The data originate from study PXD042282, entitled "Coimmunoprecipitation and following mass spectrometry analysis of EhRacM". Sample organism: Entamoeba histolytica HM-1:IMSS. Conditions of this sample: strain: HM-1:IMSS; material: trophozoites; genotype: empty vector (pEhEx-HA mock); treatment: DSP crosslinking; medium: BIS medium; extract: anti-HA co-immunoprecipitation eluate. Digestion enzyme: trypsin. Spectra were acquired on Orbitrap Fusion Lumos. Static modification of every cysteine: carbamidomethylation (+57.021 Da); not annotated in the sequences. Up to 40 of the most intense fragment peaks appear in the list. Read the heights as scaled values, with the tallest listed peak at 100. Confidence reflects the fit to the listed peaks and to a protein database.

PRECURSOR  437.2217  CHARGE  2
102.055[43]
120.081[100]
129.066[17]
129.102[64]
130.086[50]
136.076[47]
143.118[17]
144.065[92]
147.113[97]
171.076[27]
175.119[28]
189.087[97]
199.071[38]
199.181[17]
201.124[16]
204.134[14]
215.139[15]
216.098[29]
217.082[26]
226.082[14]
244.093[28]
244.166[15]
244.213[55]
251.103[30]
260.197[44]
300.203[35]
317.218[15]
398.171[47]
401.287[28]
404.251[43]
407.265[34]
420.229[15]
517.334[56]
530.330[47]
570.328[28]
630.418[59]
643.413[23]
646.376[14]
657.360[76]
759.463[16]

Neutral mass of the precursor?
872.429 Da, found by subtracting 1.00728 from the m/z and multiplying the difference by 2.

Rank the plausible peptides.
{"DTSYFIK": "very strong"}

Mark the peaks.
120.081 imm(F) | 189.087 a_2 | 147.113 y_1 | 657.360 y_5 | 129.102 y_1-H2O | 130.086 y_1-NH3 | 136.076 imm(Y) | 398.171 int SYF | 260.197 y_2 | 199.071 b_2-H2O | 407.265 y_3 | 251.103 int SY | 570.328 y_4 | 217.082 b_2
Likely interfering peptide: NELLSGIK, charge 2, m/z 437.26; its peaks: 244.093 b_2 | 317.218 y_3 | 404.251 y_4 | 517.334 y_5 | 630.418 y_6 | 759.463 y_7